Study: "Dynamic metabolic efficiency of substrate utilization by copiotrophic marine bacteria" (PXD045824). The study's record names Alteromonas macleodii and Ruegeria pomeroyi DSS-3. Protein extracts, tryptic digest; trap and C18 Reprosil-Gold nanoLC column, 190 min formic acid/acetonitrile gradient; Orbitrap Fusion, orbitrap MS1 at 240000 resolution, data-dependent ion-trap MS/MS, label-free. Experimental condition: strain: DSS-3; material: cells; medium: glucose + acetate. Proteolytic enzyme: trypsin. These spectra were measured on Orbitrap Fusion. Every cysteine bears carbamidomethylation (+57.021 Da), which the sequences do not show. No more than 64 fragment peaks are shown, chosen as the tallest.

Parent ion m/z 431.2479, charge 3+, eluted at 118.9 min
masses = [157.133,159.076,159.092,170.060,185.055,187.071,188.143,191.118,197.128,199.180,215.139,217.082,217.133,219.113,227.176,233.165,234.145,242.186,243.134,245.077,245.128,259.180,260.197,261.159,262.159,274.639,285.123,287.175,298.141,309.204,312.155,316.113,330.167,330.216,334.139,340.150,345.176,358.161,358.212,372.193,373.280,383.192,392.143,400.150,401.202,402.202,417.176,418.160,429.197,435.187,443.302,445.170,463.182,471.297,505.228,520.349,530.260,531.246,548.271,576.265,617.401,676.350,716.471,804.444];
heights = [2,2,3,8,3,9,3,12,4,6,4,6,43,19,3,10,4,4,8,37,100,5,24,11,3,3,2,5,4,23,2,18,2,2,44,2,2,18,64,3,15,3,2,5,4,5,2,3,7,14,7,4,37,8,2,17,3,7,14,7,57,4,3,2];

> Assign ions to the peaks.
191.118 → a2
219.113 → b2
242.186 → y2-H2O
260.197 → y2
309.204 → y5²⁺
316.113 → int(ADE)
334.139 → b3
340.150 → int(DEI-H2O)
358.161 → int(DEI)
358.212 → int(PFI)
373.280 → y3
429.197 → int(ADEI)
435.187 → a4
445.170 → b4-H2O
463.182 → b4
471.297 → int(PFII)
520.349 → y4
548.271 → a5
576.265 → b5
617.401 → y5
716.471 → y6

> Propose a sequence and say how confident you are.
FADEIVPFIIK [very high, 99%]

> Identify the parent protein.
Acetyl-CoA acetyltransferase (phbA, Q5LXA8, Ruegeria pomeroyi), residues 194 to 204.

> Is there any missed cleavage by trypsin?
There are none.

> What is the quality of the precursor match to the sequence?
m/z (calc) = 431.2481; error = -0.4 ppm.

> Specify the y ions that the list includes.
y2, y3, y4, y5 and y6.